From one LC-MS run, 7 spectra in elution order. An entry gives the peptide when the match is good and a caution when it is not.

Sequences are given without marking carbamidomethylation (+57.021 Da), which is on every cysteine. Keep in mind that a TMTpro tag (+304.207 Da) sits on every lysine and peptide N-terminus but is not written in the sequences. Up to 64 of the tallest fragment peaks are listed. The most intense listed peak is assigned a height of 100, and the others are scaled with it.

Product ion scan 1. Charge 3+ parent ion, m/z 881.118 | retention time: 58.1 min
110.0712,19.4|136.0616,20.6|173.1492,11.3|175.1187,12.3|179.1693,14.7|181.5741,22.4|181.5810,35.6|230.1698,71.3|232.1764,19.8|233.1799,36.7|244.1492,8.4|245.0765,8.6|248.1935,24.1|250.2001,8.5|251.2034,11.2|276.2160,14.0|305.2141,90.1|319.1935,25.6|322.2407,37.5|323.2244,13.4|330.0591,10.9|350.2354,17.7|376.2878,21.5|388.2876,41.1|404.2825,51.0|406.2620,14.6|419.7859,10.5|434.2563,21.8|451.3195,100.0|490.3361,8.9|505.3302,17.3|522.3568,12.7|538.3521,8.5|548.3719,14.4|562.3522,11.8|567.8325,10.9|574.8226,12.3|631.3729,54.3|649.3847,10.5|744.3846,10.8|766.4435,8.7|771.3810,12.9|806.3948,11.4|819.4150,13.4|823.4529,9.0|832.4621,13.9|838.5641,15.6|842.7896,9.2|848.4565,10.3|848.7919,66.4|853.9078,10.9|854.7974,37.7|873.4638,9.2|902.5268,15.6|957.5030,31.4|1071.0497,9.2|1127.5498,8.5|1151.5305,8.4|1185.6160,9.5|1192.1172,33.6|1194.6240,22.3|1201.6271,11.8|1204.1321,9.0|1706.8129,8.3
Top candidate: VTGS[Phospho]PAEEDEEETKK - medium or VTGSPAEEDEEET[Phospho]KK - very low
Too few site-determining ions to place the modification firmly.
Identified fragments (top candidate):
110.0712,19.4 = unknown|136.0616,20.6 = unknown|173.1492,11.3 = unknown|175.1187,12.3 = unknown|179.1693,14.7 = unknown|181.5741,22.4 = unknown|181.5810,35.6 = unknown|230.1698,71.3 = unknown|232.1764,19.8 = unknown|233.1799,36.7 = unknown|244.1492,8.4 = unknown|245.0765,8.6 = unknown|248.1935,24.1 = unknown|250.2001,8.5 = unknown|251.2034,11.2 = unknown|276.2160,14.0 = unknown|305.2141,90.1 = tag ion|319.1935,25.6 = unknown|322.2407,37.5 = unknown|323.2244,13.4 = unknown|330.0591,10.9 = unknown|350.2354,17.7 = unknown|376.2878,21.5 = a1|388.2876,41.1 = unknown|404.2825,51.0 = b1|406.2620,14.6 = unknown|419.7859,10.5 = unknown|434.2563,21.8 = unknown|451.3195,100.0 = y1|490.3361,8.9 = unknown|505.3302,17.3 = b2|522.3568,12.7 = unknown|538.3521,8.5 = unknown|548.3719,14.4 = unknown|562.3522,11.8 = b3|567.8325,10.9 = unknown|574.8226,12.3 = unknown|631.3729,54.3 = b4-H3PO4|649.3847,10.5 = unknown|744.3846,10.8 = unknown|766.4435,8.7 = unknown|771.3810,12.9 = unknown|806.3948,11.4 = unknown|819.4150,13.4 = unknown|823.4529,9.0 = unknown|832.4621,13.9 = unknown|838.5641,15.6 = unknown|842.7896,9.2 = unknown|848.4565,10.3 = precursor-H3PO4(3+)|848.7919,66.4 = unknown|853.9078,10.9 = unknown|854.7974,37.7 = unknown|873.4638,9.2 = unknown|902.5268,15.6 = unknown|957.5030,31.4 = unknown|1071.0497,9.2 = unknown|1127.5498,8.5 = unknown|1151.5305,8.4 = unknown|1185.6160,9.5 = unknown|1192.1172,33.6 = unknown|1194.6240,22.3 = unknown|1201.6271,11.8 = unknown|1204.1321,9.0 = unknown|1706.8129,8.3 = unknown

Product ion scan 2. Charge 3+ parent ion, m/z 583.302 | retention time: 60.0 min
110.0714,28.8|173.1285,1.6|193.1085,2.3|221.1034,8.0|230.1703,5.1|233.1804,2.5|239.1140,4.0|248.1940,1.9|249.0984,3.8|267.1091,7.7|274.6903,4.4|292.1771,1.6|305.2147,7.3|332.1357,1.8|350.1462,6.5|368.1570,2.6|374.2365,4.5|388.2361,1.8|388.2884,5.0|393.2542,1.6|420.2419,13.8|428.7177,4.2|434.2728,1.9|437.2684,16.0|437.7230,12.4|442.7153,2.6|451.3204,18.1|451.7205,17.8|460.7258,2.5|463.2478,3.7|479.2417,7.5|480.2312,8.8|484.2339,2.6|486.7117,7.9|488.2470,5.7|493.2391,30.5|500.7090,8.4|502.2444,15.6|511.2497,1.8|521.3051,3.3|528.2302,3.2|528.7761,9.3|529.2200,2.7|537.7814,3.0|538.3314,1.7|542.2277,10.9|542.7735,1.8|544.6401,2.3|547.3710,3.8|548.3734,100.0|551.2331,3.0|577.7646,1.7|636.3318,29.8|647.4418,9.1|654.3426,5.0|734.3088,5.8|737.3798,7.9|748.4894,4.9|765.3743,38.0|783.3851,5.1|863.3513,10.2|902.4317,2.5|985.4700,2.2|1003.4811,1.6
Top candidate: S[Phospho]FDEHTVPK - high
Identified fragments:
110.0714,28.8 = imm(H)|173.1285,1.6 = unknown|193.1085,2.3 = unknown|221.1034,8.0 = internal HT-H2O|230.1703,5.1 = unknown|233.1804,2.5 = unknown|239.1140,4.0 = internal HT|248.1940,1.9 = unknown|249.0984,3.8 = internal EH-H2O|267.1091,7.7 = internal EH|274.6903,4.4 = y2(2+)|292.1771,1.6 = unknown|305.2147,7.3 = tag ion|332.1357,1.8 = unknown|350.1462,6.5 = internal EHT-H2O|368.1570,2.6 = internal EHT|374.2365,4.5 = unknown|388.2361,1.8 = unknown|388.2884,5.0 = unknown|393.2542,1.6 = unknown|420.2419,13.8 = unknown|428.7177,4.2 = unknown|434.2728,1.9 = y5-H2O(2+)|437.2684,16.0 = unknown|437.7230,12.4 = unknown|442.7153,2.6 = unknown|451.3204,18.1 = y1|451.7205,17.8 = b5-H3PO4(2+)|460.7258,2.5 = unknown|463.2478,3.7 = unknown|479.2417,7.5 = unknown|480.2312,8.8 = unknown|484.2339,2.6 = unknown|486.7117,7.9 = unknown|488.2470,5.7 = unknown|493.2391,30.5 = unknown|500.7090,8.4 = b5(2+)|502.2444,15.6 = b6-H3PO4(2+)|511.2497,1.8 = unknown|521.3051,3.3 = b2-H3PO4|528.2302,3.2 = unknown|528.7761,9.3 = unknown|529.2200,2.7 = unknown|537.7814,3.0 = unknown|538.3314,1.7 = unknown|542.2277,10.9 = b6-H2O(2+)|542.7735,1.8 = unknown|544.6401,2.3 = unknown|547.3710,3.8 = unknown|548.3734,100.0 = y2|551.2331,3.0 = b6(2+)|577.7646,1.7 = unknown|636.3318,29.8 = b3-H3PO4|647.4418,9.1 = y3|654.3426,5.0 = unknown|734.3088,5.8 = b3|737.3798,7.9 = unknown|748.4894,4.9 = y4|765.3743,38.0 = b4-H3PO4|783.3851,5.1 = unknown|863.3513,10.2 = b4|902.4317,2.5 = b5-H3PO4|985.4700,2.2 = unknown|1003.4811,1.6 = b6-H3PO4

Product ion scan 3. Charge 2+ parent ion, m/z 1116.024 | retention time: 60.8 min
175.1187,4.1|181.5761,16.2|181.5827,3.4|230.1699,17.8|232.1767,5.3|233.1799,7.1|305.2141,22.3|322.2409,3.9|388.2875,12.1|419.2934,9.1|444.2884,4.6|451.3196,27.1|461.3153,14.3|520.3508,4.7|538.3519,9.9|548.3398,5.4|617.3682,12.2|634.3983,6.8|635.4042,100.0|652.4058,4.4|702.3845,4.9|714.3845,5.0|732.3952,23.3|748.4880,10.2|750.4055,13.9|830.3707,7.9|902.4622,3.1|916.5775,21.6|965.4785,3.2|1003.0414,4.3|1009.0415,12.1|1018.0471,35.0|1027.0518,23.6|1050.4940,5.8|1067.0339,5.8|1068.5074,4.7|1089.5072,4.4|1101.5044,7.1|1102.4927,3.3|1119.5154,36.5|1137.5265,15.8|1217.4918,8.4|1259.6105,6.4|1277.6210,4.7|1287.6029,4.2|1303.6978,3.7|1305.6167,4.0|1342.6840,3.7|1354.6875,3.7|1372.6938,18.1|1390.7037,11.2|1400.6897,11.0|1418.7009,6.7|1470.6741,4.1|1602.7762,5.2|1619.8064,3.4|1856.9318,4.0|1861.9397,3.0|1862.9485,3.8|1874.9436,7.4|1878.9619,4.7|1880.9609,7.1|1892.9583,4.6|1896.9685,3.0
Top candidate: RSS[Phospho]DTCGS[Phospho]PALPSK - medium or RS[Phospho]SDTCGS[Phospho]PALPSK - very low
Too few site-determining ions to place the modification firmly.
Identified fragments (top candidate):
175.1187,4.1 = unknown|181.5761,16.2 = unknown|181.5827,3.4 = unknown|230.1699,17.8 = unknown|232.1767,5.3 = unknown|233.1799,7.1 = unknown|305.2141,22.3 = tag ion|322.2409,3.9 = unknown|388.2875,12.1 = unknown|419.2934,9.1 = unknown|444.2884,4.6 = unknown|451.3196,27.1 = y1|461.3153,14.3 = b1|520.3508,4.7 = a2|538.3519,9.9 = y2|548.3398,5.4 = unknown|617.3682,12.2 = b3-H3PO4|634.3983,6.8 = unknown|635.4042,100.0 = y3|652.4058,4.4 = unknown|702.3845,4.9 = unknown|714.3845,5.0 = unknown|732.3952,23.3 = b4-H3PO4|748.4880,10.2 = y4|750.4055,13.9 = unknown|830.3707,7.9 = b4|902.4622,3.1 = unknown|916.5775,21.6 = y6|965.4785,3.2 = unknown|1003.0414,4.3 = unknown|1009.0415,12.1 = unknown|1018.0471,35.0 = unknown|1027.0518,23.6 = unknown|1050.4940,5.8 = b7-H3PO4|1067.0339,5.8 = precursor-H3PO4(2+)|1068.5074,4.7 = unknown|1089.5072,4.4 = unknown|1101.5044,7.1 = unknown|1102.4927,3.3 = unknown|1119.5154,36.5 = unknown|1137.5265,15.8 = unknown|1217.4918,8.4 = b8-H3PO4|1259.6105,6.4 = unknown|1277.6210,4.7 = unknown|1287.6029,4.2 = unknown|1303.6978,3.7 = y10-H3PO4|1305.6167,4.0 = unknown|1342.6840,3.7 = unknown|1354.6875,3.7 = unknown|1372.6938,18.1 = unknown|1390.7037,11.2 = unknown|1400.6897,11.0 = unknown|1418.7009,6.7 = unknown|1470.6741,4.1 = unknown|1602.7762,5.2 = unknown|1619.8064,3.4 = unknown|1856.9318,4.0 = unknown|1861.9397,3.0 = unknown|1862.9485,3.8 = unknown|1874.9436,7.4 = unknown|1878.9619,4.7 = unknown|1880.9609,7.1 = unknown|1892.9583,4.6 = unknown|1896.9685,3.0 = unknown

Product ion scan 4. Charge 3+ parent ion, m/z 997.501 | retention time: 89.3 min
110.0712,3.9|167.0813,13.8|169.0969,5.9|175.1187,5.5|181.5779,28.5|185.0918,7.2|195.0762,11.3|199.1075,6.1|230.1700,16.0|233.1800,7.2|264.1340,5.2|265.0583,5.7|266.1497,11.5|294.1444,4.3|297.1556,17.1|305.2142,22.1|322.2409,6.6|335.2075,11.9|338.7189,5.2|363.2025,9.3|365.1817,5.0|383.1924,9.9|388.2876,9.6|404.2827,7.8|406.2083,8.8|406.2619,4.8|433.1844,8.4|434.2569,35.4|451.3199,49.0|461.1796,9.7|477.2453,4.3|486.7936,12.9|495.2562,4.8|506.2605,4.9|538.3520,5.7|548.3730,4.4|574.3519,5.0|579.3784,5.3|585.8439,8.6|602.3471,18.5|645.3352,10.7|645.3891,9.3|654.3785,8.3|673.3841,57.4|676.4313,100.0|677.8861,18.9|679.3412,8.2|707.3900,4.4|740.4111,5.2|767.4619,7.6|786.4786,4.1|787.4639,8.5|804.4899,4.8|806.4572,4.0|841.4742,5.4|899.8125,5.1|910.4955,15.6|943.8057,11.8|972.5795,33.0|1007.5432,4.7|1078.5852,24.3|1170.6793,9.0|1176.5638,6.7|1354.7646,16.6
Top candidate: EPAAPAS[Phospho]PAPS[Phospho]PVPSPTPAQPQK - high
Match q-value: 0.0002
Identified fragments:
110.0712,3.9 = unknown|167.0813,13.8 = internal PS-H2O|169.0969,5.9 = internal PA|175.1187,5.5 = unknown|181.5779,28.5 = unknown|185.0918,7.2 = internal PS|195.0762,11.3 = unknown|199.1075,6.1 = internal PT|230.1700,16.0 = unknown|233.1800,7.2 = unknown|264.1340,5.2 = unknown|265.0583,5.7 = internal S[Phospho]P|266.1497,11.5 = internal PAP|294.1444,4.3 = unknown|297.1556,17.1 = internal PAQ|305.2142,22.1 = tag ion|322.2409,6.6 = unknown|335.2075,11.9 = unknown|338.7189,5.2 = y3(2+)|363.2025,9.3 = unknown|365.1817,5.0 = unknown|383.1924,9.9 = internal PSPT|388.2876,9.6 = unknown|404.2827,7.8 = unknown|406.2083,8.8 = unknown|406.2619,4.8 = a1|433.1844,8.4 = unknown|434.2569,35.4 = b1|451.3199,49.0 = y1|461.1796,9.7 = internal PS[Phospho]PV|477.2453,4.3 = unknown|486.7936,12.9 = y6(2+)|495.2562,4.8 = internal PTPAQ|506.2605,4.9 = unknown|538.3520,5.7 = unknown|548.3730,4.4 = unknown|574.3519,5.0 = a3|579.3784,5.3 = y2|585.8439,8.6 = y8(2+)|602.3471,18.5 = b3|645.3352,10.7 = unknown|645.3891,9.3 = a4|654.3785,8.3 = unknown|673.3841,57.4 = b4|676.4313,100.0 = y3|677.8861,18.9 = y10(2+)|679.3412,8.2 = unknown|707.3900,4.4 = unknown|740.4111,5.2 = unknown|767.4619,7.6 = unknown|786.4786,4.1 = y4-H2O|787.4639,8.5 = y4-NH3|804.4899,4.8 = y4|806.4572,4.0 = unknown|841.4742,5.4 = b6|899.8125,5.1 = unknown|910.4955,15.6 = b7-H3PO4|943.8057,11.8 = unknown|972.5795,33.0 = y6|1007.5432,4.7 = b8-H3PO4|1078.5852,24.3 = b9-H3PO4|1170.6793,9.0 = y8|1176.5638,6.7 = b9|1354.7646,16.6 = y10

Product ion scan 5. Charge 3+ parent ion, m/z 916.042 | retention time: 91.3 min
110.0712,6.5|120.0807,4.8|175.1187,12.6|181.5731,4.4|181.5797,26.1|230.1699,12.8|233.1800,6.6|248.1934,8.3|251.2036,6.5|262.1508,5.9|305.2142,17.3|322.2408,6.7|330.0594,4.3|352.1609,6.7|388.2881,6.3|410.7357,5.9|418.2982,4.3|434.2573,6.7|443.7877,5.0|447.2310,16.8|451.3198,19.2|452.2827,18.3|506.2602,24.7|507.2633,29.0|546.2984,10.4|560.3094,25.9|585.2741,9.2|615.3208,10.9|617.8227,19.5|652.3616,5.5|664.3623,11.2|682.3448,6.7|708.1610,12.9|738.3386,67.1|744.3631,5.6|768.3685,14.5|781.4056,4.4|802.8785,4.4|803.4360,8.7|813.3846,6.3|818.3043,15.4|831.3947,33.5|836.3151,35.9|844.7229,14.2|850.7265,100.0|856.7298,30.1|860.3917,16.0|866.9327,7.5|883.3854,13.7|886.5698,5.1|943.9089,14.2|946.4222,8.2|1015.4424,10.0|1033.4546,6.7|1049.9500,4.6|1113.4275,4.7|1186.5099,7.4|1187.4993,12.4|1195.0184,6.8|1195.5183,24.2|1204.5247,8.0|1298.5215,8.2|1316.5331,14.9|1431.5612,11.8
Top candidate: FPDRLADDEGDS[Phospho]DSES[Phospho]VGQSR - fairly high
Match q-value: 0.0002
Identified fragments:
110.0712,6.5 = unknown|120.0807,4.8 = imm(F)|175.1187,12.6 = y1|181.5731,4.4 = unknown|181.5797,26.1 = unknown|230.1699,12.8 = unknown|233.1800,6.6 = unknown|248.1934,8.3 = unknown|251.2036,6.5 = unknown|262.1508,5.9 = y2|305.2142,17.3 = tag ion|322.2408,6.7 = unknown|330.0594,4.3 = unknown|352.1609,6.7 = unknown|388.2881,6.3 = unknown|410.7357,5.9 = b4(2+)|418.2982,4.3 = unknown|434.2573,6.7 = unknown|443.7877,5.0 = unknown|447.2310,16.8 = y4|451.3198,19.2 = unknown|452.2827,18.3 = b1|506.2602,24.7 = unknown|507.2633,29.0 = unknown|546.2984,10.4 = y5|560.3094,25.9 = b7(2+)|585.2741,9.2 = unknown|615.3208,10.9 = y6-H3PO4|617.8227,19.5 = b8(2+)|652.3616,5.5 = unknown|664.3623,11.2 = b3|682.3448,6.7 = b9(2+)|708.1610,12.9 = unknown|738.3386,67.1 = unknown|744.3631,5.6 = y7-H3PO4|768.3685,14.5 = b11(2+)|781.4056,4.4 = unknown|802.8785,4.4 = b12-H3PO4(2+)|803.4360,8.7 = b4-NH3|813.3846,6.3 = unknown|818.3043,15.4 = unknown|831.3947,33.5 = y8-H3PO4|836.3151,35.9 = unknown|844.7229,14.2 = unknown|850.7265,100.0 = unknown|856.7298,30.1 = unknown|860.3917,16.0 = b13-H3PO4(2+)|866.9327,7.5 = unknown|883.3854,13.7 = precursor-H3PO4(3+)|886.5698,5.1 = unknown|943.9089,14.2 = unknown|946.4222,8.2 = y9-H3PO4|1015.4424,10.0 = unknown|1033.4546,6.7 = unknown|1049.9500,4.6 = unknown|1113.4275,4.7 = y10-H3PO4|1186.5099,7.4 = unknown|1187.4993,12.4 = unknown|1195.0184,6.8 = unknown|1195.5183,24.2 = unknown|1204.5247,8.0 = unknown|1298.5215,8.2 = unknown|1316.5331,14.9 = unknown|1431.5612,11.8 = unknown

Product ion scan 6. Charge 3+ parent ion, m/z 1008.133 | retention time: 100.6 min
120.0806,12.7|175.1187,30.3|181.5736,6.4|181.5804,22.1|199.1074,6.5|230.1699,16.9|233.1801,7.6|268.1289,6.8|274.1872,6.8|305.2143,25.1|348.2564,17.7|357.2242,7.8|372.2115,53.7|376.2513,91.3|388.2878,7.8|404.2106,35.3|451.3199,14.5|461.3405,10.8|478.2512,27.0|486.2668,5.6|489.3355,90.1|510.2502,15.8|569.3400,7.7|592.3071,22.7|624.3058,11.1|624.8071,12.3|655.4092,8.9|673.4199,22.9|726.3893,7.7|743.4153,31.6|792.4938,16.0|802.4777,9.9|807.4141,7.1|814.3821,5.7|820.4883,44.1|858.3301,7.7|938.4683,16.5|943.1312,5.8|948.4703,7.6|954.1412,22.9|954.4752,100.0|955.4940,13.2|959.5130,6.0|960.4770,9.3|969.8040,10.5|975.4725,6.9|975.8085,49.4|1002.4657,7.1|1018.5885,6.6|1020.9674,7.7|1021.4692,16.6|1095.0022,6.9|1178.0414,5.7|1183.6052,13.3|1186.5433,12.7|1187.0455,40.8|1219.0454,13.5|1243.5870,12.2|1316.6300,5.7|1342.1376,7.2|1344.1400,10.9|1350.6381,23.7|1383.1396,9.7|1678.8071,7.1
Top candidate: ALPSFPTS[Phospho]ECVSDVEPDTREM[Oxidation]VR - low or ALPSFPTSECVS[Phospho]DVEPDTREM[Oxidation]VR - very low
Too few site-determining ions to place the modification firmly.
Identified fragments (top candidate):
120.0806,12.7 = imm(F)|175.1187,30.3 = y1|181.5736,6.4 = unknown|181.5804,22.1 = unknown|199.1074,6.5 = unknown|230.1699,16.9 = unknown|233.1801,7.6 = unknown|268.1289,6.8 = unknown|274.1872,6.8 = y2|305.2143,25.1 = tag ion|348.2564,17.7 = a1|357.2242,7.8 = y3-CH4SO|372.2115,53.7 = y6-CH4SO(2+)|376.2513,91.3 = b1|388.2878,7.8 = unknown|404.2106,35.3 = y6(2+)|451.3199,14.5 = unknown|461.3405,10.8 = a2|478.2512,27.0 = y8-CH4SO(2+)|486.2668,5.6 = y4-CH4SO|489.3355,90.1 = b2|510.2502,15.8 = y8(2+)|569.3400,7.7 = unknown|592.3071,22.7 = y10-CH4SO(2+)|624.3058,11.1 = y10(2+)|624.8071,12.3 = y10(2+) M+1|655.4092,8.9 = b4-H2O|673.4199,22.9 = b4|726.3893,7.7 = unknown|743.4153,31.6 = y6-CH4SO|792.4938,16.0 = a5|802.4777,9.9 = b5-H2O|807.4141,7.1 = y6|814.3821,5.7 = unknown|820.4883,44.1 = b5|858.3301,7.7 = unknown|938.4683,16.5 = unknown|943.1312,5.8 = unknown|948.4703,7.6 = unknown|954.1412,22.9 = unknown|954.4752,100.0 = unknown|955.4940,13.2 = y8-CH4SO|959.5130,6.0 = unknown|960.4770,9.3 = unknown|969.8040,10.5 = unknown|975.4725,6.9 = precursor-H3PO4(3+)|975.8085,49.4 = unknown|1002.4657,7.1 = precursor-NH3(3+)|1018.5885,6.6 = b7|1020.9674,7.7 = unknown|1021.4692,16.6 = unknown|1095.0022,6.9 = unknown|1178.0414,5.7 = unknown|1183.6052,13.3 = y10-CH4SO|1186.5433,12.7 = unknown|1187.0455,40.8 = unknown|1219.0454,13.5 = unknown|1243.5870,12.2 = unknown|1316.6300,5.7 = unknown|1342.1376,7.2 = unknown|1344.1400,10.9 = unknown|1350.6381,23.7 = unknown|1383.1396,9.7 = unknown|1678.8071,7.1 = unknown

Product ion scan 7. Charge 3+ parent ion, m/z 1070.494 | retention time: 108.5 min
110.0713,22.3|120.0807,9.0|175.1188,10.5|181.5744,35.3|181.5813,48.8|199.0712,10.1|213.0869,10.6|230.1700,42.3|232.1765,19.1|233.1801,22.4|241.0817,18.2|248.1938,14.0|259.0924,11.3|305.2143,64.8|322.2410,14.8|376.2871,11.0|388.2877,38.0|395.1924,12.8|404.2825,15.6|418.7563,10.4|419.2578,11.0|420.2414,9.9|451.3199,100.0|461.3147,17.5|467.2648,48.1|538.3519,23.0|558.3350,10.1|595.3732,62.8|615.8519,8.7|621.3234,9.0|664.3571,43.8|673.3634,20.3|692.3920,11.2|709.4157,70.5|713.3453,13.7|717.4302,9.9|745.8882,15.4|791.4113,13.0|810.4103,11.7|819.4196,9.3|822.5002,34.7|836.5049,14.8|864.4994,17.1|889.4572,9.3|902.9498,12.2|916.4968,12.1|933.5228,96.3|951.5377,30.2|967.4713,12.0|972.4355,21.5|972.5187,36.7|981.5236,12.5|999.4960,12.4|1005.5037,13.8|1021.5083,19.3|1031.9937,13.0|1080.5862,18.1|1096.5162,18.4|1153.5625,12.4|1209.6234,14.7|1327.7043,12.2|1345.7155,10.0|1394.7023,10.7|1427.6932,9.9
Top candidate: RQQFS[Phospho]PLSDY[Phospho]EGQEEELNGSK - fairly high
Identified fragments:
110.0713,22.3 = unknown|120.0807,9.0 = imm(F)|175.1188,10.5 = unknown|181.5744,35.3 = unknown|181.5813,48.8 = unknown|199.0712,10.1 = unknown|213.0869,10.6 = unknown|230.1700,42.3 = unknown|232.1765,19.1 = unknown|233.1801,22.4 = unknown|241.0817,18.2 = internal EE-H2O|248.1938,14.0 = unknown|259.0924,11.3 = internal EE|305.2143,64.8 = tag ion|322.2410,14.8 = unknown|376.2871,11.0 = unknown|388.2877,38.0 = unknown|395.1924,12.8 = unknown|404.2825,15.6 = unknown|418.7563,10.4 = unknown|419.2578,11.0 = unknown|420.2414,9.9 = unknown|451.3199,100.0 = y1|461.3147,17.5 = b1|467.2648,48.1 = b5-H3PO4(2+)|538.3519,23.0 = y2|558.3350,10.1 = unknown|595.3732,62.8 = y3|615.8519,8.7 = b8-H3PO4(2+)|621.3234,9.0 = b7(2+)|664.3571,43.8 = unknown|673.3634,20.3 = b9-H3PO4(2+)|692.3920,11.2 = y4-NH3|709.4157,70.5 = y4|713.3453,13.7 = b9-H2O(2+)|717.4302,9.9 = b3|745.8882,15.4 = unknown|791.4113,13.0 = unknown|810.4103,11.7 = unknown|819.4196,9.3 = unknown|822.5002,34.7 = y5|836.5049,14.8 = a4|864.4994,17.1 = b4|889.4572,9.3 = unknown|902.9498,12.2 = unknown|916.4968,12.1 = unknown|933.5228,96.3 = b5-H3PO4|951.5377,30.2 = y6|967.4713,12.0 = unknown|972.4355,21.5 = unknown|972.5187,36.7 = unknown|981.5236,12.5 = unknown|999.4960,12.4 = unknown|1005.5037,13.8 = unknown|1021.5083,19.3 = unknown|1031.9937,13.0 = unknown|1080.5862,18.1 = y7|1096.5162,18.4 = unknown|1153.5625,12.4 = unknown|1209.6234,14.7 = y8|1327.7043,12.2 = unknown|1345.7155,10.0 = b9-H3PO4|1394.7023,10.7 = y10|1427.6932,9.9 = unknown

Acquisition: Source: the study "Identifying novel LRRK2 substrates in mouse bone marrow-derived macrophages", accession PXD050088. The sample comes from Mus musculus. The study asks how the Parkinson's disease-linked LRRK2 G2019S variant, and a kinase-dead D1994A mutant, change LRRK2 substrate phosphorylation in mouse bone marrow-derived macrophages after lysosomal damage. Wild-type and mutant macrophages, untreated or treated with LLOMe, were compared by TMTpro 16-plex proteomics and phosphoproteomics with four replicates per condition. Conditions of this sample: material: bone marrow-derived macrophages. Digested with trypsin. Peptides were fragmented with HCD and the spectra were recorded on Orbitrap Eclipse.